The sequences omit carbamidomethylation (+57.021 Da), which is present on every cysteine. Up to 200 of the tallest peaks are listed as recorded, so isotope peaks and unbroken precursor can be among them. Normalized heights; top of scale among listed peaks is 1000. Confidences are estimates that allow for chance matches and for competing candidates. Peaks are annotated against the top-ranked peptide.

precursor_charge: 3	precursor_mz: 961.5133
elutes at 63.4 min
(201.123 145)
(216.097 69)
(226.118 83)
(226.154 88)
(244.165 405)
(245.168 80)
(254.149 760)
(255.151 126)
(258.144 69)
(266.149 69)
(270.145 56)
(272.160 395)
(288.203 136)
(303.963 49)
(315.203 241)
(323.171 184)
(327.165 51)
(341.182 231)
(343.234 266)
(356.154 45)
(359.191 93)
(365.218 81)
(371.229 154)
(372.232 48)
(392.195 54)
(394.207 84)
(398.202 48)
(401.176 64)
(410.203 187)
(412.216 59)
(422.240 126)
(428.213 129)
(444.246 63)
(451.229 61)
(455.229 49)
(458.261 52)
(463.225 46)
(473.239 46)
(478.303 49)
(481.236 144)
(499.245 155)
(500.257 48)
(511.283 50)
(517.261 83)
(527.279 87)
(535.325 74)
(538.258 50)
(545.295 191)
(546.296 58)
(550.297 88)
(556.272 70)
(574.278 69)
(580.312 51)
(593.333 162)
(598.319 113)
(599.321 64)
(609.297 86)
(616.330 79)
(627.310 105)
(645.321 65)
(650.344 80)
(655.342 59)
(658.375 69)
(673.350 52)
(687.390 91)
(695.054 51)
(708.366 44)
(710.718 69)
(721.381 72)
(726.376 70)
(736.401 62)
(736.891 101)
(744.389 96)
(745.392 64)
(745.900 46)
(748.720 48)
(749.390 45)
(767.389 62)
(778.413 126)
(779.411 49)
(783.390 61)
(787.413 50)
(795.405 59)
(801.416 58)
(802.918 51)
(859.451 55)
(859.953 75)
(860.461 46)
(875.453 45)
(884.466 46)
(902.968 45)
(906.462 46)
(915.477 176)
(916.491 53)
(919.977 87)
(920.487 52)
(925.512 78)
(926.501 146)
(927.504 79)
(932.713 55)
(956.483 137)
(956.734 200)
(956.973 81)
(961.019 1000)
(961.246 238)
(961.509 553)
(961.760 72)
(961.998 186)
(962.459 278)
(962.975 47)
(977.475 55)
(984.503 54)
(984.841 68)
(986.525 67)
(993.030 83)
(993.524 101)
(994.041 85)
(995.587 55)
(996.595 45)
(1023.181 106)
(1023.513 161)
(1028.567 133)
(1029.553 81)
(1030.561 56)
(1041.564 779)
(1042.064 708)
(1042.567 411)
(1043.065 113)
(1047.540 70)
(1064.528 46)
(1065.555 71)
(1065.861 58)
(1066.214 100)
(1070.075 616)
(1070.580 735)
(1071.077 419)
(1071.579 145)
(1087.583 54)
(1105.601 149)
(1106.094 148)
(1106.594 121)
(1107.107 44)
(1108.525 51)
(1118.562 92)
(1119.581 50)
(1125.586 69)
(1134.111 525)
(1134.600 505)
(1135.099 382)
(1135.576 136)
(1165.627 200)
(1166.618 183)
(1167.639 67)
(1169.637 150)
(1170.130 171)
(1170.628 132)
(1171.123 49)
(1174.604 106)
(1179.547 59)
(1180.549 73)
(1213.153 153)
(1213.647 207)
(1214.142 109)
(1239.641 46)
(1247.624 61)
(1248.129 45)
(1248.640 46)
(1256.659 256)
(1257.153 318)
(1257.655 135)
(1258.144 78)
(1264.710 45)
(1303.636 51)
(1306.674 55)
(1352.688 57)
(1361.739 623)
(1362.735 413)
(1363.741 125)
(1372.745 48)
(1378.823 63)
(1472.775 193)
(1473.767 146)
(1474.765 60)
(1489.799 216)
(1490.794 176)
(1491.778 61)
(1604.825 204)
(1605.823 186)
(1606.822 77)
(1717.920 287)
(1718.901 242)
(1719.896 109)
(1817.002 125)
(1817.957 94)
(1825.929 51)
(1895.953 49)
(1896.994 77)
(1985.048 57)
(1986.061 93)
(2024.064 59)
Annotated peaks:
244.165 → y2
315.203 → y3
444.246 → y4
658.375 → y6
787.413 → y7
394.207 → y7^2
915.477 → y8
1028.567 → y9
1361.739 → y12
1489.799 → y13
1604.825 → y14
802.918 → y14^2
859.451 → y15^2
1817.002 → y16
1985.048 → y18
993.030 → y18^2
1041.564 → y19^2
1070.075 → y20^2
1105.601 → y21^2
1134.111 → y22^2
1213.153 → y24^2
1256.659 → y25^2
201.123 → b2
272.160 → b3
371.229 → b4
458.261 → b5
545.295 → b6
616.330 → b7
673.350 → b8
744.389 → b9
801.416 → b10
1165.627 → b14
1717.920 → b19
1169.637 → b24^2
226.154 → y2-H2O
1472.775 → y13-NH3
736.401 → y13-H2O^2
736.891 → y13-NH3^2
1125.586 → y22-NH3^2
254.149 → b3-H2O
527.279 → b6-H2O
598.319 → b7-H2O
655.342 → b8-H2O
726.376 → b9-H2O
783.390 → b10-H2O
343.234 → a4
961.509 → prec^3
216.097 → internal SAG
226.118 → internal QP
258.144 → internal AVS
266.149 → internal PPA
323.171 → internal AGPP
359.191 → internal TAVS
365.218 → internal PPAV
478.303 → internal PPAVL
593.333 → internal PPAVLD
245.168 → y2+i
255.151 → b3-H2O+i
372.232 → b4+i
546.296 → b6+i
599.321 → b7-H2O+i
745.392 → b9+i
859.953 → y15^2+i
860.461 → y15^2+2i
993.524 → y18^2+i
1042.064 → y19^2+i
1042.567 → y19^2+2i
1043.065 → y19^2+3i
1070.580 → y20^2+i
1071.077 → y20^2+2i
1071.579 → y20^2+3i
1106.094 → y21^2+i
1106.594 → y21^2+2i
1170.130 → b24^2+i
1170.628 → b24^2+2i
1171.123 → b24^2+3i
1213.647 → y24^2+i
1214.142 → y24^2+2i
1257.153 → y25^2+i
1257.655 → y25^2+2i
1362.735 → y12+i
1363.741 → y12+2i
1473.767 → y13-NH3+i
1474.765 → y13-NH3+2i
1490.794 → y13+i
1605.823 → y14+i
1606.822 → y14+2i
1986.061 → y18+i
Rank 1: VTAVSSAGAGPPAVLDQPVHIQEITEAPK, very high, 99%
Modified residues: none; Chemical formula: C127H208N34O42; Theoretical neutral mass: 2881.5185 Da; Precursor mass error: -0.2 ppm; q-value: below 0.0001; Order not fixed by the main ion series: V1-T2, P12-A13, P18-V19, P28-K29

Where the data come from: The material is from Mus musculus. Enzymatic digestion was performed using trypsin. Instrument: Q Exactive HF (fragmentation by HCD).